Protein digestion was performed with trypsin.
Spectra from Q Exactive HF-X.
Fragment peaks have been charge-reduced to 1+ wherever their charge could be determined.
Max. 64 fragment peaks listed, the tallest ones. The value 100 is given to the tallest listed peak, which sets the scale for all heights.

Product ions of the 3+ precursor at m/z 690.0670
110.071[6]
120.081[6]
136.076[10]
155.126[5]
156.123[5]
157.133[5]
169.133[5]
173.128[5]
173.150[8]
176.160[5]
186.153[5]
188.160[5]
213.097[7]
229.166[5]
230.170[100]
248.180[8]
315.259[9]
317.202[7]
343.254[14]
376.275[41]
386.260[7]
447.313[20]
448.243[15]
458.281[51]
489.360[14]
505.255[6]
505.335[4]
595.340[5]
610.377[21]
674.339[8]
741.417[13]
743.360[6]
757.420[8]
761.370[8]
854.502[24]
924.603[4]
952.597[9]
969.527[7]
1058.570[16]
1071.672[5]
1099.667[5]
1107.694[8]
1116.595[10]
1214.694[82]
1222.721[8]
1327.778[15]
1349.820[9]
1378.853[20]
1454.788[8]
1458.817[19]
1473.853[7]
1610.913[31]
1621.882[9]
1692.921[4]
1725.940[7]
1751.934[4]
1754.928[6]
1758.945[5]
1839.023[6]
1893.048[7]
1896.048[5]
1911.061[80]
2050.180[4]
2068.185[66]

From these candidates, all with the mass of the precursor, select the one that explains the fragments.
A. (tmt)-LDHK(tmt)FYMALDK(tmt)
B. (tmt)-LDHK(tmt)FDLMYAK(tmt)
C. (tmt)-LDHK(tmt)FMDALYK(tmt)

Selected: B, (tmt)-LDHK(tmt)FDLMYAK(tmt). Ion types: b and y; matched: 12 for A, 20 for B and 12 for C.

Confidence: 99%
Annotation:
| m/z | ion |
|---|---|
| 110.07 | imm H |
| 120.08 | imm F |
| 136.08 | imm Y |
| 230.17 | tag ion |
| 315.26 | a1 |
| 343.25 | b1 |
| 376.28 | y1 |
| 447.31 | y2 |
| 458.28 | b2 |
| 505.34 | int. K(tmt)F |
| 595.34 | b3 |
| 610.38 | y3 |
| 741.42 | y4 |
| 757.42 | int. DHK(tmt)F |
| 854.50 | y5 |
| 924.60 | a4 |
| 952.60 | b4 |
| 969.53 | y6 |
| 1071.67 | a5 |
| 1099.67 | b5 |
| 1116.60 | y7 |
| 1214.69 | b6 |
| 1327.78 | b7 |
| 1458.82 | b8 |
| 1473.85 | y8 |
| 1610.91 | y9 |
| 1621.88 | b9 |
| 1692.92 | b10 |
| 1725.94 | y10 |
| 2068.19 | precursor |